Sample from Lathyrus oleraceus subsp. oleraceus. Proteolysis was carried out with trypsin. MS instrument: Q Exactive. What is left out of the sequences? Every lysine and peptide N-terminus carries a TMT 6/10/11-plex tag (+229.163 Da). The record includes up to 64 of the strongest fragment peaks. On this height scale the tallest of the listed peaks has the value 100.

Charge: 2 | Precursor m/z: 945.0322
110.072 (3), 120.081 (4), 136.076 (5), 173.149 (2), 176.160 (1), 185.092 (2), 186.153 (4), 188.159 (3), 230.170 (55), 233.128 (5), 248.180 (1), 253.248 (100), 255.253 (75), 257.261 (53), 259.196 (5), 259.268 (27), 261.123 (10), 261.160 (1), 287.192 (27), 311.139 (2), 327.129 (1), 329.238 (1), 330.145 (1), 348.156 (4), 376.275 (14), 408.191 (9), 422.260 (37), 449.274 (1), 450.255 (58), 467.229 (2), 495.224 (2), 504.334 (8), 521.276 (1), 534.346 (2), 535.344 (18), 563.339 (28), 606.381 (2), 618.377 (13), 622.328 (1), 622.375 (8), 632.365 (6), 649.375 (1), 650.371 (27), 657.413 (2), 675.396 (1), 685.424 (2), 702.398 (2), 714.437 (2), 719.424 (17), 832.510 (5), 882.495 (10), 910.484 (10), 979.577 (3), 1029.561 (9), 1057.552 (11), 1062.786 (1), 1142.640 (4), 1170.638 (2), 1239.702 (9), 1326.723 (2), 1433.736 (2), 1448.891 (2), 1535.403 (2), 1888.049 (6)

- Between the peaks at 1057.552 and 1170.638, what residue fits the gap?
  Subtraction gives 113.086, which matches the residue mass of leucine or isoleucine (L/I) (113.084).

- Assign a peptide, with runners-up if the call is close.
  * GYISPYFITNQK (99%)

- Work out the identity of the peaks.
  376.275: y1
504.334: y2
618.377: y3
719.424: y4
832.510: y5
979.577: y6
1142.640: y7
1239.702: y8
1326.723: y9
287.192: b1
450.255: b2
563.339: b3
650.371: b4
910.484: b6
1057.552: b7
1170.638: b8
702.398: y4-NH3
632.365: b4-H2O
259.196: a1
422.260: a2
535.344: a3
622.375: a4
882.495: a6
1029.561: a7
185.092: internal SP
233.128: internal PY-CO
261.123: internal PY
261.160: internal FI
311.139: internal YF
330.145: internal SPY-H2O
348.156: internal SPY
408.191: internal PYF
495.224: internal SPYF
521.276: internal PYFI
120.081: Imm-F
136.076: Imm-Y
230.170: cleaved tag

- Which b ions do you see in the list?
  b1, b2, b3, b4, b6, b7 and b8.

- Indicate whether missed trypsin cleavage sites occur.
  None present.

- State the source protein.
  ABC transporter G member 36 (KIW84_011616, A0A9D5BFG6, Pisum sativum), residues 572 to 583; it is shared, with other genes numbering 10.

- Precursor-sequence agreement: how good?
  The calculated m/z comes out at 945.0323, for an error of -0.1 ppm.